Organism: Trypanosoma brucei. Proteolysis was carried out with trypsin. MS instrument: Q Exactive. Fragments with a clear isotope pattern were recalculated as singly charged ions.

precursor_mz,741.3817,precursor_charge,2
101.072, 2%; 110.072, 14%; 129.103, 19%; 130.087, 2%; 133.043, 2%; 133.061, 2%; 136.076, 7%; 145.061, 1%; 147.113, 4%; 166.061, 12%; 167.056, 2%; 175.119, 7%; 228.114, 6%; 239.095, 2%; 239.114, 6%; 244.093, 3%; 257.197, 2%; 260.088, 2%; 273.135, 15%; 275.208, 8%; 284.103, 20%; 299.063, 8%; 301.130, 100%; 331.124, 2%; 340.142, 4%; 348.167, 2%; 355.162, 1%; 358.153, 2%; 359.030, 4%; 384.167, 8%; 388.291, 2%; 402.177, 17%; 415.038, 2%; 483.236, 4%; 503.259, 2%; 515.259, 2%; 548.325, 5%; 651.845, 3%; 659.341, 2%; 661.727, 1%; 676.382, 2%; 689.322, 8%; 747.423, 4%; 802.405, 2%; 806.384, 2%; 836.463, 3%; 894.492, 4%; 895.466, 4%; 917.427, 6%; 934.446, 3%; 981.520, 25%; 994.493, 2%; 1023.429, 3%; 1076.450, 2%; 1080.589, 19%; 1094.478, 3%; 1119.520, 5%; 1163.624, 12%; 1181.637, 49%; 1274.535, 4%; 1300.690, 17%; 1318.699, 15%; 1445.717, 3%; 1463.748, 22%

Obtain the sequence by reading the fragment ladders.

The precursor at m/z 741.3817, charge 2+, has a neutral mass of 1480.749 Da.

With water plus a proton (19.018) as the starting point, the y ladder from the C-terminus reads:
y1 147.113: +128.095 = K
y2 275.208: +128.095 = K
y3 388.291: +113.083 = L/I
y4 548.325: +160.034 = C(+57.02)
y5 676.382: +128.057 = Q
y6 747.423: +71.041 = A
y7 894.492: +147.069 = F
y8 981.520: +87.028 = S
y9 1080.589: +99.069 = V
y10 1181.637: +101.048 = T
y11 1318.699: +137.062 = H
Going from the last y ion to the whole peptide (MH+): 163.06 = Y

Reading the b ions from the N-terminus, with a proton (1.007) as the start:
b2 301.130: +300.123 = a gap, perhaps H + Y, or N + W
b3 402.177: +101.047 = T
b(n) 806.384: +404.207 = a gap that this step does not resolve
b(n) 934.446: +128.062 = Q
b(n) 1094.478: +160.032 = C(+57.02)
Subtracting water and the last b ion from MH+: 369.27 = a gap that this step does not resolve

Peptide match YHTVSFAQC(+57.02)IKK; calc. mass 1480.750 Da. Caveat: nothing in these steps tells L from I.

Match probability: 0.99
Assignments: [(101.072, "Q immonium"), (110.072, "H immonium"), (129.103, "y1-H2O"), (130.087, "y1-NH3"), (133.043, "C(cam) immonium"), (136.076, "Y immonium"), (147.113, "y1"), (239.114, "internal HT"), (257.197, "y2-H2O"), (273.135, "a2"), (275.208, "y2"), (301.130, "b2"), (384.167, "b3-H2O"), (388.291, "y3"), (402.177, "b3"), (483.236, "b4-H2O"), (548.325, "y4"), (676.382, "y5"), (747.423, "y6"), (806.384, "b7"), (894.492, "y7"), (917.427, "b8-NH3"), (934.446, "b8"), (981.520, "y8"), (1080.589, "y9"), (1094.478, "b9"), (1163.624, "y10-H2O"), (1181.637, "y10"), (1300.690, "y11-H2O"), (1318.699, "y11")]